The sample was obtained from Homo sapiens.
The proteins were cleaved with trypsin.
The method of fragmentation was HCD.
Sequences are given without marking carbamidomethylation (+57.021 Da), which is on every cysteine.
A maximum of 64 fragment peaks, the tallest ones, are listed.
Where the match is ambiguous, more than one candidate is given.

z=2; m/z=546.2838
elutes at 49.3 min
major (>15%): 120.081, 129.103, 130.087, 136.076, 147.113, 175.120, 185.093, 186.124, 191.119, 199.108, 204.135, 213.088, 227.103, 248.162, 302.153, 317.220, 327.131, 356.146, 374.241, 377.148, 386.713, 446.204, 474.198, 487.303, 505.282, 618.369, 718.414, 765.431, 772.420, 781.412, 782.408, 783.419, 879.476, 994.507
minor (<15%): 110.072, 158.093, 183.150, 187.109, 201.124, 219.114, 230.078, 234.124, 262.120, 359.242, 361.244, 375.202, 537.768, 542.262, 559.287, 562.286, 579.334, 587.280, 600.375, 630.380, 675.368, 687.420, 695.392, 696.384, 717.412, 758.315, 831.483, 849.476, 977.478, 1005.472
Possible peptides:
  PDNFLMGLGK - near certain, 99%
Chemical formula: C49H78N12O14S | Calculated mass: 1090.5481 Da | Residues the ladder does not order: none
Fragment annotation:
- y1, 147.11
- y2, 204.14
- y3, 317.22
- y4, 374.24
- y5, 505.28
- y6, 618.37
- y7, 765.43
- y8, 879.48
- y9, 994.51
- b2, 213.09
- b3, 327.13
- b4, 474.20
- b5, 587.28
- y1-18, 129.10
- y1-17, 130.09
- y2-18, 186.12
- y2-17, 187.11
- y9-17, 977.48
- b7-17, 758.32
- a2, 185.09
- a4, 446.20
- a5, 559.29
- parent-17(2+), 537.77
- int(DN), 230.08
- int(NF-28), 234.12
- int(NF), 262.12
- int(LMG), 302.15
- int(NFL), 375.20
- int(DNF), 377.15
- imm. F, 120.08